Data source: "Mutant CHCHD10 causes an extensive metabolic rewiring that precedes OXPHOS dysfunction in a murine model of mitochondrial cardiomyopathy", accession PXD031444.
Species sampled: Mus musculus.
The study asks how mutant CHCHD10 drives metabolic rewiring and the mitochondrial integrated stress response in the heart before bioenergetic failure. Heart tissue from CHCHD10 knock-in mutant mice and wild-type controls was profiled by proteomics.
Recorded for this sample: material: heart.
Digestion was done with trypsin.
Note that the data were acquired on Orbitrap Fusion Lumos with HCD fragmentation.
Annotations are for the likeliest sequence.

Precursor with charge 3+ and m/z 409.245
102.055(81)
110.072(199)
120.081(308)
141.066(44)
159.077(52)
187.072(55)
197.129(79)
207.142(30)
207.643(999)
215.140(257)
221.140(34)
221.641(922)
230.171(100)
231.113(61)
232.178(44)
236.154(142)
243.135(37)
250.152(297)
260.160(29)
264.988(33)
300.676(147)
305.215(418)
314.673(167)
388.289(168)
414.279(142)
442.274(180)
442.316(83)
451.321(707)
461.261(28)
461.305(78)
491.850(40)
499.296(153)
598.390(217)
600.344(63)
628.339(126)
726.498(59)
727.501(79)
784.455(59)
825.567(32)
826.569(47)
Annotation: y1 +K[TMTpro] (451.321), y2 +F (598.390), b4 (499.296), b5 +E (628.339), a5 (600.344), immonium E (102.055), immonium F (120.081), whole tag (305.215)
ID: [Acetyl]-MLVLEFK[TMTpro], 98%
Modifications: acetylation on the N-terminus and a TMTpro tag on K7
Formula: C52[13C]7H97N9[15N]2O14S
Intensity explained: 30%
Bond coverage: 3 of 6
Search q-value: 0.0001
From protein: Uncharacterized protein (Herc6, Q9D9A3)
Location: 1-7
Protein's organism: Mus musculus
Observed mass: 1224.713 Da
Order taken from the database: M1-L4